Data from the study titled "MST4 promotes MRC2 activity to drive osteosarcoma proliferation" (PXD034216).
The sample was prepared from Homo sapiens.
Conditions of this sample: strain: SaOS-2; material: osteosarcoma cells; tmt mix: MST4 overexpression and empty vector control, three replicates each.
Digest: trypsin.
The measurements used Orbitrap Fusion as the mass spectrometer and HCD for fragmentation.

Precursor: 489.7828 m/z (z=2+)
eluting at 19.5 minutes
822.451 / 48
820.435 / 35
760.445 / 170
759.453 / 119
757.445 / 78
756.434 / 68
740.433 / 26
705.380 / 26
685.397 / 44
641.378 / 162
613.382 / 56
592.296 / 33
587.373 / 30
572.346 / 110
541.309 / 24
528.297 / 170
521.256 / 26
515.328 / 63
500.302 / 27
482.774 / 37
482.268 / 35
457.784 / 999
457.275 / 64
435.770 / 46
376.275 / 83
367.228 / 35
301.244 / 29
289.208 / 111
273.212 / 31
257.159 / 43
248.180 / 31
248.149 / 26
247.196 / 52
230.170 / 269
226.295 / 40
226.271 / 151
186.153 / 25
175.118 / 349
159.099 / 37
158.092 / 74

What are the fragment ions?
m/z 175.118: y1 +R
m/z 515.328: y5
m/z 521.256: b3 +[TMT6plex]-SM[Oxidation]G
m/z 592.296: b4 +A
m/z 705.380: b5 +I
m/z 158.092: y1-17
m/z 257.159: y2-17
m/z 528.297: b4-64
m/z 641.378: b5-64
m/z 289.208: a1
m/z 457.784: prec-64(2+)
m/z 230.170: whole tag

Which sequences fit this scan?
[TMT6plex]-SM[Oxidation]GAIVR, firm, 99%

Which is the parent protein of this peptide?
NAD(P) transhydrogenase, mitochondrial (NNT, Q13423), residues 248 to 254.

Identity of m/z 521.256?
Ion b3 is the peak at m/z 521.256: the first 3 residues (SMG), charge 1+.

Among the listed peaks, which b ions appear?
b3, b4 and b5.